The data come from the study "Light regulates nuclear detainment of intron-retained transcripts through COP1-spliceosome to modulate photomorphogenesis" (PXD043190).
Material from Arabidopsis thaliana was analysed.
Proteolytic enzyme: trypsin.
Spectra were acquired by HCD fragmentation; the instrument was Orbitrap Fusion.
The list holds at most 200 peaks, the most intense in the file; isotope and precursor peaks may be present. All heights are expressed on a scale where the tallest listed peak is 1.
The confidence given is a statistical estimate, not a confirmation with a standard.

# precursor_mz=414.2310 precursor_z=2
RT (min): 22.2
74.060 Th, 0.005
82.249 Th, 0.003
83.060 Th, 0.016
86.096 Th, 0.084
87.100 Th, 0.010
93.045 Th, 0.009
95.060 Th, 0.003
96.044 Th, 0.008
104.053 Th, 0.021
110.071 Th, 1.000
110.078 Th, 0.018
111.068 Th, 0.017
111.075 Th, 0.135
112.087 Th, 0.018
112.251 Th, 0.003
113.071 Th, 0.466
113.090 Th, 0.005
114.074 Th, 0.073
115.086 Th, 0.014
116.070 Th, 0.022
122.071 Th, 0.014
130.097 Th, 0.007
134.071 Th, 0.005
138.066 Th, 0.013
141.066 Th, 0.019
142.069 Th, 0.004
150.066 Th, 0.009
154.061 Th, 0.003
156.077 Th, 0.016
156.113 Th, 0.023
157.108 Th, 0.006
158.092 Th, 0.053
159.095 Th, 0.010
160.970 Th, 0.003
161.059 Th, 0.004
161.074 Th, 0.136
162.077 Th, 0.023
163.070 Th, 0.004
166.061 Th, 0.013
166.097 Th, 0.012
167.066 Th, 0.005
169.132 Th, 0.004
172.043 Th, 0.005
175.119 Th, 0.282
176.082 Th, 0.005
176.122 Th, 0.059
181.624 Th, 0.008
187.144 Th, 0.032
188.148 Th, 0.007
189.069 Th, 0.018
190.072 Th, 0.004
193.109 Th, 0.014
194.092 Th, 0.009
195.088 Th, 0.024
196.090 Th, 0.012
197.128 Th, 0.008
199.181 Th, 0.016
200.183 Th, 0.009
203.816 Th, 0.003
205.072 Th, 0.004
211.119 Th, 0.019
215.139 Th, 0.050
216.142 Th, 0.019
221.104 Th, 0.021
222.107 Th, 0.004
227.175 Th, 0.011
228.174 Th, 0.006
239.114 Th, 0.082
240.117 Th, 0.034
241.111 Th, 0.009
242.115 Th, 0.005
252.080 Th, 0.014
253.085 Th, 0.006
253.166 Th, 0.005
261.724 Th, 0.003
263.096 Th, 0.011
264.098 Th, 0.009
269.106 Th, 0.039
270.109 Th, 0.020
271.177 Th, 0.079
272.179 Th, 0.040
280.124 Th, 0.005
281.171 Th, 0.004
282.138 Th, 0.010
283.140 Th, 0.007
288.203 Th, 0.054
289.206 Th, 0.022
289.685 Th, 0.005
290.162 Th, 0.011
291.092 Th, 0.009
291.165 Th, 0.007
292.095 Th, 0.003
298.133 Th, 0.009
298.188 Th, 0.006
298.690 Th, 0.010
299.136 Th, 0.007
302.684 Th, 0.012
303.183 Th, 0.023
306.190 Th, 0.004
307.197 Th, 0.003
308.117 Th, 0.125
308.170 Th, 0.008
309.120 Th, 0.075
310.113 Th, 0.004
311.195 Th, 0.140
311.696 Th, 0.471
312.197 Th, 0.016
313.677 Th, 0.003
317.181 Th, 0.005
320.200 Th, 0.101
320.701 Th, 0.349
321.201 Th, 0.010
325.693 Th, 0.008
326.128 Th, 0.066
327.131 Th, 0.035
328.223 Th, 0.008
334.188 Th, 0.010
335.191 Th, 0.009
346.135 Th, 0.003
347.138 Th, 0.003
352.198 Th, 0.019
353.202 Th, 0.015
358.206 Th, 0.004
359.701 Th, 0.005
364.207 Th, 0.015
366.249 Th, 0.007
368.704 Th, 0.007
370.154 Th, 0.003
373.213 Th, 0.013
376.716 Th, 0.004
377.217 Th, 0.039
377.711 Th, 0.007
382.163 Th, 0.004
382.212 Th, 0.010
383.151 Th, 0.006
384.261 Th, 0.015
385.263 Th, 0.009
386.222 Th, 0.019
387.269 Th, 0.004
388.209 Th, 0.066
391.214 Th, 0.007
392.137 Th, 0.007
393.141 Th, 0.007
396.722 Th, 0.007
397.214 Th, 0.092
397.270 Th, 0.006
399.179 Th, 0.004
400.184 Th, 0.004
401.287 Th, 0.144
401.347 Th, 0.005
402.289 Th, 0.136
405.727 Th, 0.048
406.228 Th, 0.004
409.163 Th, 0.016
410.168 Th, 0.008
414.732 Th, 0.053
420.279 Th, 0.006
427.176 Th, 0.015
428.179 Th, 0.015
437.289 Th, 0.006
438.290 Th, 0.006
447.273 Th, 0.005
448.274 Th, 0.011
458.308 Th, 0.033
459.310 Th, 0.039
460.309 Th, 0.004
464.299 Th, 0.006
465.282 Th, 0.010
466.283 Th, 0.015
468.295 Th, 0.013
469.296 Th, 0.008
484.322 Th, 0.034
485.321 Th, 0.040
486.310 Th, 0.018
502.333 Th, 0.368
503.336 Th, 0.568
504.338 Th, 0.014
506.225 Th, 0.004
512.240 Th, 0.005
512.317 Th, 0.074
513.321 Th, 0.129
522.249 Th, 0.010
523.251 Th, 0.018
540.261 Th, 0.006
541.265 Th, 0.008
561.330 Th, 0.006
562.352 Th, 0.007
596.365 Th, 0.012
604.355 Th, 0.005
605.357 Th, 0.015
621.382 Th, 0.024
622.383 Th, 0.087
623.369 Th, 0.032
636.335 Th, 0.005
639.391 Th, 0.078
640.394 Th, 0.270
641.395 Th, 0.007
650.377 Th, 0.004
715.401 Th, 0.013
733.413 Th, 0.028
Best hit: GMHTLIR (confidence 95%)
PTMs: none
Calculated monoisotopic mass: 826.4483 Da
Precursor mass error: -1.1 ppm
Bond coverage: 5 of 6
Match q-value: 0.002
Residues the ladder does not order: G1-M2
Peak assignments:
immonium T	74.060
immonium L/I	86.096
immonium L/I iso1	87.100
immonium M	104.053
immonium H	110.071
immonium H iso1	111.075
immonium R-NH3	112.087
y1-H2O	157.108
y1-NH3	158.092
y1-NH3 iso1	159.095
a2	161.074
a2 iso1	162.077
y1	175.119
y1 iso1	176.122
internal-TL-CO	187.144
internal-TL-CO iso1	188.148
b2	189.069
b2 iso1	190.072
internal-TL-H2O	197.128
internal-LI-CO	199.181
internal-HT-CO	211.119
internal-TL	215.139
internal-TL iso1	216.142
internal-HT-H2O	221.104
internal-HT-H2O iso1	222.107
internal-LI	227.175
internal-HT	239.114
internal-HT iso1	240.117
internal-MH-CO	241.111
internal-MH	269.106
y2-NH3	271.177
y2	288.203
y2 iso1	289.206
a3	298.133
b3-H2O	308.117
y5-H2O^2+	311.195
y5^2+	320.200
b3	326.128
internal-TLI	328.223
internal-HTL-H2O	334.188
internal-HTL	352.198
internal-MHT	370.154
y6-H2O^2+	376.716
y3-NH3	384.261
a4	399.179
y3	401.287
b4-H2O	409.163
b4-H2O iso1	410.168
b4	427.176
internal-HTLI	465.282
y4-H2O	484.322
y4	502.333
b5-H2O	522.249
b5	540.261
y5-H2O	621.382
y5	639.391